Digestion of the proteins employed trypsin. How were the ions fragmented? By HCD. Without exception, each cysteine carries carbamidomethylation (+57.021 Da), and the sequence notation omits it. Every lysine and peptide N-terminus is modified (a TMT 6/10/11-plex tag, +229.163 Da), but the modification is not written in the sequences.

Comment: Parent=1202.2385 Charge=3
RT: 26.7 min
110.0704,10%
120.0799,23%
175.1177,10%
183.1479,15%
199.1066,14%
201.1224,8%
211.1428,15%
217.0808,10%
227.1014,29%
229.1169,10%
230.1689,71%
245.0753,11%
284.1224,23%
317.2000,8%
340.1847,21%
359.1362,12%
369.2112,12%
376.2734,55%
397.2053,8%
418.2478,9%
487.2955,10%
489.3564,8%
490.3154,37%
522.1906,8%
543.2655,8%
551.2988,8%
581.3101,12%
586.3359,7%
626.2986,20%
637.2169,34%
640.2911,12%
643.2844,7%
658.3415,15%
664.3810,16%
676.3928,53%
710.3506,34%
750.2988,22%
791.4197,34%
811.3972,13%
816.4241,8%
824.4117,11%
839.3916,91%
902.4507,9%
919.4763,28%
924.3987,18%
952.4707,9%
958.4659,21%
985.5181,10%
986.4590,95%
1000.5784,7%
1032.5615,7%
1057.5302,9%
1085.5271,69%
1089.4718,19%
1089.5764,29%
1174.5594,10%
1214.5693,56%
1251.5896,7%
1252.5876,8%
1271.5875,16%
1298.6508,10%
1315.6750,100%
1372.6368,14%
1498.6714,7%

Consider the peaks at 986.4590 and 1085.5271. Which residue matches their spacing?
Delta = 99.0681; match: valine (V) (residue mass 99.0684).

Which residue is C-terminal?
K, lysine.

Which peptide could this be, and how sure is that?
STYEEFVEGTGSLDEDTSLPEGLQDWNK
Estimated confidence: very high

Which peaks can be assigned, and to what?
y9 = 1315.68, b6 = 986.46, b5 = 839.39, tag ion = 230.17, b7 = 1085.53, b8 = 1214.57, y1 = 376.27, y3 = 676.39, y2 = 490.32, b4 = 710.35, y4 = 791.42, PE internal = 227.10, y7 = 1089.58, y5 = 919.48, immonium F = 120.08, PEG internal = 284.12, a6 = 958.47, LPE internal = 340.18, b9 = 1271.59, y9 2+ = 658.34, LP internal = 211.14, LP-CO internal = 183.15, b10 = 1372.64, PE-CO internal = 199.11, a5 = 811.40, b3 = 581.31, PEGLQD internal = 640.29, DE internal = 245.08, DT internal = 217.08, VE internal = 229.12, y9-NH3 = 1298.65, a7 = 1057.53, b2 = 418.25, y5-NH3 = 902.45, LPEG internal = 397.21, b1 = 317.20, SL internal = 201.12, b12-H2O = 1498.67, y21-H2O 2+ = 1251.59, y6 = 1032.56